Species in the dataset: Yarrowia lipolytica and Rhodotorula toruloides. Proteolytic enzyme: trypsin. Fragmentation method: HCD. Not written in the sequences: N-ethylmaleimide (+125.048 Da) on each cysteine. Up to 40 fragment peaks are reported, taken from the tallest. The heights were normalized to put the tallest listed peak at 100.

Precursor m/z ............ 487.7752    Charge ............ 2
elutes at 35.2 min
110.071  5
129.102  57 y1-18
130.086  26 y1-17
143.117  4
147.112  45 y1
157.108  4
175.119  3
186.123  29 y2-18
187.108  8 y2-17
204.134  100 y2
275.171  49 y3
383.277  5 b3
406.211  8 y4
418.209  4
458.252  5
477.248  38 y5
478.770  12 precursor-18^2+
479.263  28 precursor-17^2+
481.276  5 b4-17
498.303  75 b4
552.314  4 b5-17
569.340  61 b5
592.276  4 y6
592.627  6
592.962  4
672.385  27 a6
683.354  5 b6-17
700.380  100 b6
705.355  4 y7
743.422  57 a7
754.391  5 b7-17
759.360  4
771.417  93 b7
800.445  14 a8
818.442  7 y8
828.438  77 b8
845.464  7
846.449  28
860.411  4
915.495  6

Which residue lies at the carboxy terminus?
Lysine, written K.

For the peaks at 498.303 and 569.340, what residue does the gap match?
The residue matching the gap of 71.037 is alanine (A), residue mass 71.037.

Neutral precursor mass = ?
973.536 Da, found by subtracting 1.00728 from the m/z and multiplying the difference by 2.

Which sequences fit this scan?
RLLDAMAGK
Match confidence: 99%

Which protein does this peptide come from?
5'-3' exoribonuclease (FGENESH: predicted gene_5.555, A0A0K3CBL7, Rhodotorula toruloides), residues 829 to 837; it is shared, with other genes numbering 3.

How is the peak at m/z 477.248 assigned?
m/z 477.248 is assigned as y5, that is, the last 5 residues (AMAGK), charge 1+.

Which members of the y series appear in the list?
y1, y2, y3, y4, y5, y6, y7 and y8.

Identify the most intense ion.
The peak at m/z 700.380 is the ion b6, which here means the first 6 residues (RLLDAM), charge 1+.